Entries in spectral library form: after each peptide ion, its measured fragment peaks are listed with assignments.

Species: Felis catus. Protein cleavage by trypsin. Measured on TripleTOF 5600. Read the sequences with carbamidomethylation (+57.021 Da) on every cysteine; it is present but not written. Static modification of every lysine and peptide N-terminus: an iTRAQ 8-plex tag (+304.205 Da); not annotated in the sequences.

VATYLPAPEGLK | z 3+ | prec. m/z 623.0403
110.072 20
129.103 31
136.076 82 imm. Y
143.111 18
145.100 24
145.108 20
147.110 19
175.118 31
199.107 56
201.122 37
201.185 51
205.191 34
212.102 19
219.195 29
221.193 20
227.103 52
229.120 32
245.077 42
262.148 27
305.211 34
360.114 21
361.221 35
404.284 48 b(1)
451.319 100 y(1)
471.169 23
473.191 26
474.304 50
475.314 37 b(2)
548.373 56 a(3)
558.355 37 b(3)-H2O
576.359 20 b(3)
589.338 31
621.430 21 y(3)
718.368 41
739.437 31 b(4)
749.398 29
847.522 21 y(5)
852.526 26 b(5)
944.455 53
944.487 42
Confidence: 0.99

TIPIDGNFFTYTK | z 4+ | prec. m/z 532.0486
136.076 54 imm. Y
139.087 7
141.094 7
143.107 9
145.099 6
145.110 6
147.111 8
149.117 6
183.149 28 int(IP-CO)
201.184 21
203.184 15
205.191 12
211.145 8 int(IP)
219.194 13
221.193 12
223.202 9
237.125 13
287.099 12 int(DGN)
305.210 12 intact tag
326.173 17
362.232 25
388.249 100
406.257 58 b(1)
434.169 7 int(DGNF)
451.317 54 y(1)
475.314 7
480.216 9
491.335 9
491.352 10 a(2)
497.233 14 int(PIDGN)
501.330 25 b(2)-H2O
519.343 79 b(2)
552.361 50 y(2)
627.282 6
644.300 10 int(PIDGNF)
715.426 19 y(3)
816.446 6
816.485 11 y(4)
1015.547 8
1015.583 8 b(7)
Confidence: 0.99

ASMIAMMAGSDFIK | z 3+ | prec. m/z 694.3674
104.054 20 imm. M
110.073 12
129.103 8
136.078 19
143.103 8
145.101 11
147.111 12
149.117 8
159.091 13
175.121 12
201.184 27
203.184 15
205.191 16
219.193 21
221.194 11
223.203 13
260.101 8
305.213 17 intact tag
354.203 9
376.238 14
376.253 19 b(1)
418.290 12
445.273 12 b(2)-H2O
451.313 86 y(1)
463.273 17 b(2)
463.291 11
564.394 24 y(2)
566.314 11
576.301 11 b(3)-H2O
594.318 56 b(3)
602.413 9
707.390 37
707.412 24 b(4)
711.470 11 y(3)
778.410 30
778.436 100 b(5)
909.457 31
909.484 17 b(6)
909.509 20
1040.524 9 b(7)
Confidence: 0.99

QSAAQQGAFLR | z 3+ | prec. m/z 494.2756
101.072 26 imm. Q
129.066 26
130.064 23
136.077 23
141.096 20
145.111 20
158.081 33
160.089 52
161.109 29
162.094 58
163.099 73
171.076 26
175.121 93 y(1)
189.089 26
201.187 29
217.081 35
289.140 20
305.212 38 intact tag
315.181 30
344.316 29
344.330 20
388.343 26
433.274 24 b(1)
502.281 29
502.298 47 b(2)-H2O
506.306 21 y(4)
520.297 39 b(2)
563.332 100 y(5)
591.327 21
632.801 29
660.329 47
660.349 20
662.395 20
674.359 20 y(6)-NH3
683.348 19
691.402 35 y(6)
802.420 34 y(7)-NH3
873.451 43 y(8)-NH3
987.540 23
1075.530 32
Confidence: 0.99